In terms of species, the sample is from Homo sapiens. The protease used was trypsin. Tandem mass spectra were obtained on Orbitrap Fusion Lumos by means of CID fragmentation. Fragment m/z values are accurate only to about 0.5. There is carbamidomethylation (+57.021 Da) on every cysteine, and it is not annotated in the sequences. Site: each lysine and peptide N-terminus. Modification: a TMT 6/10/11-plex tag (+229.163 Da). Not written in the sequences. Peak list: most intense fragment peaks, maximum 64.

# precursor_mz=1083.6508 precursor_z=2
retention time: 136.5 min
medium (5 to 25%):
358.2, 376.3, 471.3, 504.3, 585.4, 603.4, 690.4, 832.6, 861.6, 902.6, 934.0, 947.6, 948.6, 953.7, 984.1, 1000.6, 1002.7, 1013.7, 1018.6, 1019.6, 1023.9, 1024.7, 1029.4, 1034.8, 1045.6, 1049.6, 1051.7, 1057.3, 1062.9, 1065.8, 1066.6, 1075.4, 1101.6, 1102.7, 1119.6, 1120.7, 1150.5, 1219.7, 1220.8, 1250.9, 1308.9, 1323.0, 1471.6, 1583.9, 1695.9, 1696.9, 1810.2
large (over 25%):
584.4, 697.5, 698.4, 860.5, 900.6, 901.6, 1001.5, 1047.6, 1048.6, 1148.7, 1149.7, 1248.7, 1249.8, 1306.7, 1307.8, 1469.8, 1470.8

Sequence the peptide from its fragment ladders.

The neutral mass calculated from the precursor m/z 1083.6508 and charge 2+ is 2165.287 Da.

From the C-terminus, the y series, with water plus one proton (19.018) as its origin:
y1 376.3: +357.3 = K(+229.16)
y2 504.3: +128.0 = Q
y3 603.4: +99.1 = V
y4 690.4: +87.0 = S
y6 900.6: +210.2 = a mass that would fit L/I + P
y7 1047.6: +147.0 = F
y8 1148.7: +101.1 = T
y9 1219.7: +71.0 = A
y10 1306.7: +87.0 = S
y11 1469.8: +163.1 = Y
y13 1695.9: +226.1 = a mass that would fit E + P, or L/I + L/I
Step from the final y ion to the whole peptide (MH+): 470.4 = a mass that would fit L/I + Q, after taking off the terminal +229.16

b series, N-terminal residue first, counted from a proton (1.007):
b1 358.2: +357.2 = Q with the terminal +229.16
b2 471.3: +113.1 = L/I
b3 584.4: +113.1 = L/I
b4 697.5: +113.1 = L/I
b5 860.5: +163.0 = Y
b6 947.6: +87.1 = S
b7 1018.6: +71.0 = A
b8 1119.6: +101.0 = T

Partial sequence: QLLLYSATF<210.2>SVQK. L = Leu or Ile.

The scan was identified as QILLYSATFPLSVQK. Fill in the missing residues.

210.2 = PL (calculated 210.137)
Calculated mass 2165.287 Da; observed 2165.287 Da.

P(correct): 0.99
Fragment annotation:
- y1, 376.3
- y2, 504.3
- y3, 603.4
- y4, 690.4
- y6, 900.6
- y7, 1047.6
- y8, 1148.7
- y9, 1219.7
- y10, 1306.7
- y11, 1469.8
- y13, 1695.9
- b1, 358.2
- b2, 471.3
- b3, 584.4
- b4, 697.5
- b5, 860.5
- b6, 947.6
- b7, 1018.6
- b8, 1119.6
- b7-H2O, 1000.6
- b7-NH3, 1001.5
- b8-H2O, 1101.6
- b9-H2O, 1248.7
- a5, 832.6
- b4+i, 698.4
- b5+i, 861.6
- y6+i, 901.6
- b7-NH3+i, 1002.7
- b7+i, 1019.6